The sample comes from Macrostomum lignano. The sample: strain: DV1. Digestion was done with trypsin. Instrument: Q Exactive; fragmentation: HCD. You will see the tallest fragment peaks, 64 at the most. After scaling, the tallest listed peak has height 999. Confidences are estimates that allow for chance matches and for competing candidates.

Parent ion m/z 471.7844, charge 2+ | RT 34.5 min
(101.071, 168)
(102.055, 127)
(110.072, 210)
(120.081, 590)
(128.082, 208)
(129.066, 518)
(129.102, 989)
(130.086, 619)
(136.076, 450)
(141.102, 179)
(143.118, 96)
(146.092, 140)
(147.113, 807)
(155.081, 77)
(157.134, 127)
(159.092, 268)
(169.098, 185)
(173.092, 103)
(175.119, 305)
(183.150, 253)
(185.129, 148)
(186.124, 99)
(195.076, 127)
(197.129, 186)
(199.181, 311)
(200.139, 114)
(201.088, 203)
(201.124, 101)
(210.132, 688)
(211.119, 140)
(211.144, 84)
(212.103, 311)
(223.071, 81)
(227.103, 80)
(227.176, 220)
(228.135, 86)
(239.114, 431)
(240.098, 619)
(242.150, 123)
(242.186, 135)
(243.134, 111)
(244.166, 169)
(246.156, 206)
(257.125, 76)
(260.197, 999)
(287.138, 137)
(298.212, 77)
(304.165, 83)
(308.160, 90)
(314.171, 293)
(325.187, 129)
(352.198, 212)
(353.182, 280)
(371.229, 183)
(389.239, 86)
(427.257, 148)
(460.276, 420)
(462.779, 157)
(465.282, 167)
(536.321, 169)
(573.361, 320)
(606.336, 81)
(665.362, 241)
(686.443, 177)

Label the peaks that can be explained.
147.113 is y1, 260.197 is y2, 389.239 is y3, 460.276 is y4, 573.361 is y5, 686.443 is y6, 257.125 is b2, 129.102 is y1-H2O, 130.086 is y1-NH3, 242.186 is y2-H2O, 371.229 is y3-H2O, 239.114 is b2-H2O, 240.098 is b2-NH3, 352.198 is b3-H2O, 353.182 is b3-NH3, 465.282 is b4-H2O, 536.321 is b5-H2O, 665.362 is b6-H2O, 101.071 is a1, 462.779 is parent-H2O++, 298.212 is internal LLA, 314.171 is internal LAE, 427.257 is internal LLAE, 102.055 is Imm-E

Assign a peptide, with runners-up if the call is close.
QQLLAELK 99%

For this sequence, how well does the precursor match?
Computed m/z 471.7846, giving -0.4 ppm error.

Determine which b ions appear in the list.
b2.